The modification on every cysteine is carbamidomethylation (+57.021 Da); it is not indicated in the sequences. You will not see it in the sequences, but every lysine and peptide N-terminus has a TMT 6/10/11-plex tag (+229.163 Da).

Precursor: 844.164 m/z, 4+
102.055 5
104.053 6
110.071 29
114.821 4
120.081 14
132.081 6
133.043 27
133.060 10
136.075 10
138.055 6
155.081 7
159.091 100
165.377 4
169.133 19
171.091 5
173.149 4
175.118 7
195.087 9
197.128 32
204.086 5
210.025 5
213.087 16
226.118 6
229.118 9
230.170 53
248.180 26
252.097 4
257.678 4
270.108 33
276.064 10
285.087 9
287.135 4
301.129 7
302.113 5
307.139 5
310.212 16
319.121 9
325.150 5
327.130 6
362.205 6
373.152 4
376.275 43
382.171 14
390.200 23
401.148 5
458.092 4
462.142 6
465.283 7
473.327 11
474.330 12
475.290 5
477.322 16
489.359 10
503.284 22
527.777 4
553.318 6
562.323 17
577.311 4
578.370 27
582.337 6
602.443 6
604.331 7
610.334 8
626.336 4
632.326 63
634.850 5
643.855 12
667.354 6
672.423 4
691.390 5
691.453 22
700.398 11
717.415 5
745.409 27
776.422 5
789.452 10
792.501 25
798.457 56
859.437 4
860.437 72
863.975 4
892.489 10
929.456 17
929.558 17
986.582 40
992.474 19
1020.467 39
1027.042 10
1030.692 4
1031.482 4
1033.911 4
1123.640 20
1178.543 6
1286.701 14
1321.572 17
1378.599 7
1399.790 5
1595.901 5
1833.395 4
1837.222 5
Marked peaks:
y1 +K 376.28
y2 +T 477.32
y3 +T 578.37
y4 +L 691.45
y5 +T 792.50
y6 +H 929.56
y6++ 465.28
y7 +G 986.58
y8 +H 1123.64
y8++ 562.32
y9 +Y 1286.70
y9++ 643.86
y10 +I 1399.79
y10++ 700.40
y12 +PV 1595.90
y12++ 798.46
y13++ +M 863.98
y14++ +G 892.49
y17++ +GPD 1027.04
b1 +C 390.20
b2 +I 503.28
b3 +E 632.33
b4 +L 745.41
b5 +D 860.44
b6 +C 1020.47
b8 +WD 1321.57
b9 +G 1378.60
y8-H2O++ 553.32
y9-H2O++ 634.85
y10-H2O++ 691.39
y12-H2O++ 789.45
a1 362.21
a2 475.29
a3 604.33
a4 717.42
a6 992.47
int. GP 155.08
int. PV-CO 169.13
int. HG 195.09
int. PV 197.13
int. PD 213.09
int. LD 229.12
int. DGP 270.11
int. DC 276.06
int. YH 301.13
int. WD 302.11
int. PVI 310.21
int. GPDG 327.13
int. PDGM 401.15
int. DCW 462.14
int. PVIYH 610.33
int. PVIYHG 667.35
imm E 102.06
imm M 104.05
imm H 110.07
imm C(cam) 133.04
imm Y 136.08
imm W 159.09
intact tag 230.17
Peptide matches:
* CIELDCWDGPDGMPVIYHGHTLTTK [firm, 99%]
PTMs: only the fixed ones
Molecular formula: C143[13C]8H231N35[15N]2O44S3
Source protein: 1-phosphatidylinositol 4,5-bisphosphate phosphodiesterase gamma-1 (Plcg1, Q62077)
Species: Mus musculus

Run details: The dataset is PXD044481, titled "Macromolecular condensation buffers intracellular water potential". The specimen is from Mus musculus. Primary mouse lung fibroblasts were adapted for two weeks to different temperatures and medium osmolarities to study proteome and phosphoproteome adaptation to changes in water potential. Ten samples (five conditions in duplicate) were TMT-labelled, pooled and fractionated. Experimental condition: material: primary lung fibroblasts; tmt channels: control, hypoosmotic, hyperosmotic, low temperature, high temperature (duplicates) mixed in one run. Digestion of the proteins employed trypsin. Run on Q Exactive, fragmented with HCD.